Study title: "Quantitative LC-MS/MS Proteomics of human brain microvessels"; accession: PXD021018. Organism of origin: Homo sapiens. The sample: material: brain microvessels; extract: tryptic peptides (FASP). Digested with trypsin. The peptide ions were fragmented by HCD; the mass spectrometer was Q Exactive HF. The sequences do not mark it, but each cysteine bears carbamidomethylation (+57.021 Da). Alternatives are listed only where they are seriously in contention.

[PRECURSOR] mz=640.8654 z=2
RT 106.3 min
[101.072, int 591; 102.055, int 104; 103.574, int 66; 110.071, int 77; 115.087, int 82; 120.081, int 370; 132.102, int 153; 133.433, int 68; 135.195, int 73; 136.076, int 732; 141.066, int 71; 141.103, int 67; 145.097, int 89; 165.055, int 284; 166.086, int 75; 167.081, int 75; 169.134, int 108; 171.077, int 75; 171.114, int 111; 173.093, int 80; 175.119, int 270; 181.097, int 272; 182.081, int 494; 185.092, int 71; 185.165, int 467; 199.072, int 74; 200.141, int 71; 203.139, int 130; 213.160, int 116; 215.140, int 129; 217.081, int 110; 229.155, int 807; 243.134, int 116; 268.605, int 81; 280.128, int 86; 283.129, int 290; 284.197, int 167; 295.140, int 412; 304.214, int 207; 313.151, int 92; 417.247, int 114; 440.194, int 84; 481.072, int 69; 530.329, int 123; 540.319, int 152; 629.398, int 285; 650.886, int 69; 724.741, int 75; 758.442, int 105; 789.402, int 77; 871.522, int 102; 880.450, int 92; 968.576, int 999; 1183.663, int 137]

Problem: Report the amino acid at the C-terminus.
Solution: That is arginine (R).

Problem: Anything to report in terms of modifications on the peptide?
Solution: No reportable modification.

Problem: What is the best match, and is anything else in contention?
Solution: PSQPIEVLLER 0.99

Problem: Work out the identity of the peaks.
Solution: imm Q at 101.072; imm E at 102.055; b2-H2O at 167.081; y1 at 175.119; b2 at 185.092; b3-H2O at 295.140; b3 at 313.151; y3 at 417.247; y4 at 530.329; y5 at 629.398; y6 at 758.442; y7 at 871.522; y8 at 968.576; y10 at 1183.663

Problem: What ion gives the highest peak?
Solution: m/z 968.576 represents y8, namely the last 8 residues (PIEVLLER), charge 1+.